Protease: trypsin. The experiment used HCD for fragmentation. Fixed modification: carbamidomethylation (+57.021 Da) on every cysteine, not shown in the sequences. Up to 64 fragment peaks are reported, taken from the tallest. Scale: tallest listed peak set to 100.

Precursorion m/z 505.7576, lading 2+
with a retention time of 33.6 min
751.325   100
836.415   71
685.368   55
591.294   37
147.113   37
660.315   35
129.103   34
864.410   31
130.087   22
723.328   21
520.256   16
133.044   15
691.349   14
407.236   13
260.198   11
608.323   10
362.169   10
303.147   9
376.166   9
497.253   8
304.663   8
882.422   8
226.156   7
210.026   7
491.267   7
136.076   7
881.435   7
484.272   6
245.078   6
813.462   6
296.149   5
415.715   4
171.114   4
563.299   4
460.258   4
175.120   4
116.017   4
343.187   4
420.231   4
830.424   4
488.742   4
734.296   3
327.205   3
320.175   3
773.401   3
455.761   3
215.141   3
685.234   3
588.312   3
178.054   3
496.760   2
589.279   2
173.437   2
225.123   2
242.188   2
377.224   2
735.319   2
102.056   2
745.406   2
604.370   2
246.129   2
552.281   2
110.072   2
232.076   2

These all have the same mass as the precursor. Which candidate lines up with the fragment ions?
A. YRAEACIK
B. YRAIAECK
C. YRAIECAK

It's A: YRAEACIK.

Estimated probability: 99%
Annotated peaks:
- y(1), 147.113
- y(2), 260.198
- y(3), 420.231
- y(4), 491.267
- y(6), 691.349
- b(2), 320.175
- b(4), 520.256
- b(5), 591.294
- b(5)^2, 296.149
- b(6), 751.325
- b(6)^2, 376.166
- b(7), 864.410
- y(1)-H2O, 129.103
- y(1)-NH3, 130.087
- y(2)-H2O, 242.188
- y(7)-NH3, 830.424
- y(7)-NH3^2, 415.715
- b(2)-NH3, 303.147
- b(6)-NH3, 734.296
- a(5), 563.299
- a(6), 723.328
- a(7), 836.415
- p-H2O^2, 496.760
- p-NH3^2, 497.253
- internal-AC, 232.076
- imm E, 102.056
- imm C(cam), 133.044
- imm Y, 136.076